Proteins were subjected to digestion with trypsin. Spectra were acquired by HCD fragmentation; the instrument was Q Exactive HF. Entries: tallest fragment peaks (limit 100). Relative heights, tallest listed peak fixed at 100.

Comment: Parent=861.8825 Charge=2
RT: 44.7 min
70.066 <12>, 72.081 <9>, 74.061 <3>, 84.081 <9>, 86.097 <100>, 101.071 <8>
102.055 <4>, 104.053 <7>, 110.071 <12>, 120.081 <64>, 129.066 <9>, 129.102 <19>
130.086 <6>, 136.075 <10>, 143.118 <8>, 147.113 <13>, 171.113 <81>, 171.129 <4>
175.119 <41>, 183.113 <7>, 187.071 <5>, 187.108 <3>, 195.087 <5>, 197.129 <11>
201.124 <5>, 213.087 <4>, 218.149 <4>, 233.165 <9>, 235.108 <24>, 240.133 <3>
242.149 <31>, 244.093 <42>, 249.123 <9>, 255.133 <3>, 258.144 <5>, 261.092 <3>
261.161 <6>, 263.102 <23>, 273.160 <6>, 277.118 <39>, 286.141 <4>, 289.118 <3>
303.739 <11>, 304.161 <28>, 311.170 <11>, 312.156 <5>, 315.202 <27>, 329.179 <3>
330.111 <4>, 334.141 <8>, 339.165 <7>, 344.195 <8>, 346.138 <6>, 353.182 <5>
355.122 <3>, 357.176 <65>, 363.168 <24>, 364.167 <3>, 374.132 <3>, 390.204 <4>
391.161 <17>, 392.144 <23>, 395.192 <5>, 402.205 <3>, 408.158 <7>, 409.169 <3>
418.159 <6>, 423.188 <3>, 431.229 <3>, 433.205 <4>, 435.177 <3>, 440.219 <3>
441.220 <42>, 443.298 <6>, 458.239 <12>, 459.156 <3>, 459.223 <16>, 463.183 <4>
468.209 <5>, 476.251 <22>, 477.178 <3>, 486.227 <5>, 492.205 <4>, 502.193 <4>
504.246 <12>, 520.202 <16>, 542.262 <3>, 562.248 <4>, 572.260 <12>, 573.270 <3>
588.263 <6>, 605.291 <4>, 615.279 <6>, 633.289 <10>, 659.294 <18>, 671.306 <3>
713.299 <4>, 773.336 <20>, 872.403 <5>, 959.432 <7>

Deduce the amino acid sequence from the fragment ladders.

Precursor neutral mass is 1721.750 Da (m/z 861.8825, charge state 2+).

y series | from C-terminus | start H2O + H+ (19.018):
y1 175.119: +156.101 = R
y2 304.161: +129.042 = E
y3 441.220: +137.059 = H
y4 572.260: +131.040 = M
y5 659.294: +87.034 = S
y6 773.336: +114.042 = N
y7 872.403: +99.067 = V
y8 959.432: +87.029 = S
Whole peptide (MH+) minus the last y ion: 763.33 = an unassigned stretch

b ladder, read from the N-terminal end, beginning with a proton (1.007):
b2 171.113: +170.106 = a gap consistent with A + V, or G + L/I
b3 242.149: +71.036 = A
b4 357.176: +115.027 = D
b5 504.246: +147.070 = F
b6 633.289: +129.043 = E

The complement of y 959.432 lies 131.04 from b 633.289: M

Sequence with mass gaps: [gap 170.106]ADFEMSVNSMHER.

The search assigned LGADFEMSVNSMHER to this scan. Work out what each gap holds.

Gap 170.106 -> LG (170.106)
Total: 1721.750 Da calculated, 1721.750 Da from the precursor.

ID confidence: almost certain
Ions assigned: 86.097 [imm L/I]; 171.113 [b2]; 357.176 [b4]; 120.081 [imm F]; 244.093 [int(GAD)]; 441.220 [y3]; 175.119 [y1]; 277.118 [int(FE)]; 242.149 [b3]; 304.161 [y2]; 235.108 [int(DF-CO)]; 263.102 [int(DF)]; 392.144 [int(DFE)]; 476.251 [a5]; 773.336 [y6]; 659.294 [y5]; 391.161 [int(GADF)]; 572.260 [y4]; 110.071 [imm H]; 504.246 [b5]; 633.289 [b6]; 72.081 [imm V]; 129.066 [int(GA)]; 249.123 [int(FE-CO)]; 334.141 [int(ADF)]; 101.071 [int(GA-CO)]; 143.118 [a2]; 104.053 [imm M]; 408.158 [int(FEM)]; 959.432 [y8]; 339.165 [b4-H2O]; 615.279 [b6-H2O]; 187.071 [int(AD)]; 872.403 [y7]; 463.183 [int(ADFE)]; 605.291 [a6]; 102.055 [imm E]; 261.092 [int(EM)]; 187.108 [int(SV)]; 374.132 [int(DFE-H2O)]; 329.179 [a4]